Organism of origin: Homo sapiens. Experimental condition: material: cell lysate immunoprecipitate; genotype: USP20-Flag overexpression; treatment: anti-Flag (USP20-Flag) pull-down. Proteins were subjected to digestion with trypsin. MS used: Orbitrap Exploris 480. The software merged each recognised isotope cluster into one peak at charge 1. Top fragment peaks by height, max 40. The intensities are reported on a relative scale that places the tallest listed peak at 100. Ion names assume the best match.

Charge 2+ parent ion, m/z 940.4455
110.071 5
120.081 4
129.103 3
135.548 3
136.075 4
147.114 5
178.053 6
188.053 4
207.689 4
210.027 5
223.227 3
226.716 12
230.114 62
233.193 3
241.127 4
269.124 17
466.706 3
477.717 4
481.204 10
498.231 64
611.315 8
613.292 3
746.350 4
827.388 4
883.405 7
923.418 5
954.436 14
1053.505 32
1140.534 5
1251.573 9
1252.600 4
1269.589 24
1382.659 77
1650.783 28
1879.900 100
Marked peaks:
m/z 230.114: y2
m/z 498.231: y5
m/z 611.315: y6
m/z 827.388: y8
m/z 883.405: b8
m/z 954.436: b9
m/z 477.717: b9(2+)
m/z 1053.505: b10
m/z 1140.534: b11
m/z 1269.589: b12
m/z 1382.659: b13
m/z 1650.783: b16
m/z 481.204: y5-17
m/z 1251.573: b12-18
m/z 269.124: internal PGN
m/z 110.071: imm H
Peptide: HGLEVSEMAVSELPGNPN
Match probability: 90%
Chemical formula: C79H126N22O29S
Theoretical neutral mass: 1878.8782 Da
Precursor mass error: -0.9 ppm
Explained intensity: 67%
Cleavages seen: 7 of 17
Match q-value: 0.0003
Cleavage: one end was not made by the enzyme